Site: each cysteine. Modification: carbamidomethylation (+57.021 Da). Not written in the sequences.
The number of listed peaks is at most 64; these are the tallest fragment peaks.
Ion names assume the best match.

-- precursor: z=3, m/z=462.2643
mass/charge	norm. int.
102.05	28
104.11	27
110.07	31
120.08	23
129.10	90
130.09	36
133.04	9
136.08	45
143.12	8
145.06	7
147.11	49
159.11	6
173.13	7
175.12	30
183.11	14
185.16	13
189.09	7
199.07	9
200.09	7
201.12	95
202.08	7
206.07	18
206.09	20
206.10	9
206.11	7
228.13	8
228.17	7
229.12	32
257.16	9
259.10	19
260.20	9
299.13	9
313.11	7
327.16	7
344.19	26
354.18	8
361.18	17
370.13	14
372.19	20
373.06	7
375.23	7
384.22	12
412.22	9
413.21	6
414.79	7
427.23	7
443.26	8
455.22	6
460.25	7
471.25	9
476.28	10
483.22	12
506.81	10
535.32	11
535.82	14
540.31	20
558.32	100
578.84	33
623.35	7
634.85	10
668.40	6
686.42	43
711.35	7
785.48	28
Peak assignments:
E immonium: 102.05
y1-H2O+: 129.10
y1-NH3+: 130.09
int(SG): 145.06
y1+: 147.11
a2+: 201.12
int(SGG): 202.08
int(GGL): 228.13
int(VK): 228.17
b2+: 229.12
int(SGGG): 259.10
y2+: 260.20
int(PGGS): 299.13
int(PGGSL): 412.22
y5-H2O+: 443.26
y11++: 506.81
y12++: 535.32
y12++ iso1: 535.82
y6-H2O+: 540.31
y6+: 558.32
y13++: 578.84
y7-H2O+: 668.40
y7+: 686.42
y8+: 785.48
Candidate sequences: {"VESGGGLVKPGGSLK": 0.99}
Mods: none
Precursor mass error: -0.8 ppm
Bonds covered: 8 of 14
Peptide ends: one end was not made by the enzyme
Order not shown by the fragments: V1-E2, G5-L7, P10-S13

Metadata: The sample was taken from Mus musculus. Conditions of this sample: genotype: wild type; treatment: anti-MCCA antibody pull-down. Protease: trypsin. Instrument and fragmentation method: Q Exactive, HCD.